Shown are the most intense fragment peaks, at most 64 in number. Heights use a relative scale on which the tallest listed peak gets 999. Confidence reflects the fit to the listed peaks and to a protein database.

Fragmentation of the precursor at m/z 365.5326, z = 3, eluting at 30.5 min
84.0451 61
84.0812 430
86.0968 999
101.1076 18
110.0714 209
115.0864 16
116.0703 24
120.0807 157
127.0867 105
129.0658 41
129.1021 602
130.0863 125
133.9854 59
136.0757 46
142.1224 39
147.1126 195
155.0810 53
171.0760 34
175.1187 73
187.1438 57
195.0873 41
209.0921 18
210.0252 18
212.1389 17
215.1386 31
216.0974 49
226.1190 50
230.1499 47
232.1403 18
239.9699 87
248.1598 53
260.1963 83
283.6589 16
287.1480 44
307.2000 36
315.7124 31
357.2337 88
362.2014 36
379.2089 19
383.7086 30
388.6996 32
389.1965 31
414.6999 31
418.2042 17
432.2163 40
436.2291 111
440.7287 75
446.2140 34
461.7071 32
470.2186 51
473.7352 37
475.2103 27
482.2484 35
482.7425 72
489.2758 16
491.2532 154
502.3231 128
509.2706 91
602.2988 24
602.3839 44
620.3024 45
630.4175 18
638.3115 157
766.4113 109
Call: ITNKEFNTK
Estimated confidence: confident
Modifications: none
Calculated monoisotopic mass: 1093.5768 Da
Error: -0.7 ppm
Share of listed intensity explained: 66%
Protein's organism: Drosophila melanogaster
Observed mass: 1093.576 Da
Order taken from the database: none
Labelled peaks:
84.0451 61 imm E-H2O
84.0812 430 imm K-NH3
86.0968 999 imm L/I
101.1076 18 imm K
110.0714 209 none
115.0864 16 none
116.0703 24 y2-NH3²⁺
120.0807 157 imm F
127.0867 105 none
129.0658 41 none
129.1021 602 y1-H2O
130.0863 125 y1-NH3
133.9854 59 none
136.0757 46 none
142.1224 39 none
147.1126 195 y1
155.0810 53 none
171.0760 34 none
175.1187 73 none
187.1438 57 a2
195.0873 41 none
209.0921 18 none
210.0252 18 none
212.1389 17 none
215.1386 31 b2
216.0974 49 internal-TN
226.1190 50 none
230.1499 47 y2-H2O
232.1403 18 none
239.9699 87 none
248.1598 53 y2
260.1963 83 none
283.6589 16 none
287.1480 44 none
307.2000 36 none
315.7124 31 none
357.2337 88 none
362.2014 36 y3
379.2089 19 none
383.7086 30 y6²⁺
388.6996 32 none
389.1965 31 none
414.6999 31 none
418.2042 17 none
432.2163 40 y7-NH3²⁺
436.2291 111 none
440.7287 75 y7²⁺
446.2140 34 none
461.7071 32 none
470.2186 51 none
473.7352 37 none
475.2103 27 none
482.2484 35 y8-H2O²⁺
482.7425 72 y8-NH3²⁺
489.2758 16 none
491.2532 154 y8²⁺
502.3231 128 none
509.2706 91 y4
602.2988 24 none
602.3839 44 none
620.3024 45 y5-H2O
630.4175 18 none
638.3115 157 y5
766.4113 109 y6

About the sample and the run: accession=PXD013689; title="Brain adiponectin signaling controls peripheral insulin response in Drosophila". Sample organism: Drosophila melanogaster. Sample conditions: material: whole larvae lysate; extract: anti-Myc immunoprecipitation. The digestion used trypsin. Acquisition was done on Q Exactive.